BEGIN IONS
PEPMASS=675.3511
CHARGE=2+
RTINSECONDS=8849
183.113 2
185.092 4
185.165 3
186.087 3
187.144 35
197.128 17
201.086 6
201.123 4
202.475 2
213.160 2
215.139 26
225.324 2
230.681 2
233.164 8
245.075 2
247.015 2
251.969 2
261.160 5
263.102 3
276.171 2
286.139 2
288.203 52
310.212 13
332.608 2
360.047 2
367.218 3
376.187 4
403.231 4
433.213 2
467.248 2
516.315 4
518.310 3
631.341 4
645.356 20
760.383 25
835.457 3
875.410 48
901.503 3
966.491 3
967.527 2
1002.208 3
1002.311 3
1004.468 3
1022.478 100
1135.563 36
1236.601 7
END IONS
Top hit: LTIFDDELDLR
Conf.: 99%
Alternatives: none
Chemical formula: C60H96N14O21 | Error: +0.1 ppm | Bond coverage: 9 of 10 | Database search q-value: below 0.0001 | Organism: Chlorobaculum tepidum | Order not shown by the fragments: L10-R11
Annotated peaks:
m/z 288.203: y(2)+
m/z 403.231: y(3)+
m/z 516.315: y(4)+
m/z 645.356: y(5)+
m/z 760.383: y(6)+
m/z 875.410: y(7)+
m/z 1022.478: y(8)+
m/z 1135.563: y(9)+
m/z 1236.601: y(10)+
m/z 215.139: b(2)+
m/z 1004.468: y(8)-H2O+
m/z 197.128: b(2)-H2O+
m/z 310.212: b(3)-H2O+
m/z 187.144: a(2)+
m/z 233.164: IF-CO internal
m/z 245.075: DE internal
m/z 261.160: IF internal
m/z 263.102: FD internal
m/z 376.187: IFD internal

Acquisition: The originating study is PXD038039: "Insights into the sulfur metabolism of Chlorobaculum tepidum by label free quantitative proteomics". Species sampled: Chlorobaculum tepidum TLS. The sample: material: whole cell lysate; time: 40 hours post incubation. The peptides result from digestion with trypsin. Fragment ions were generated by HCD.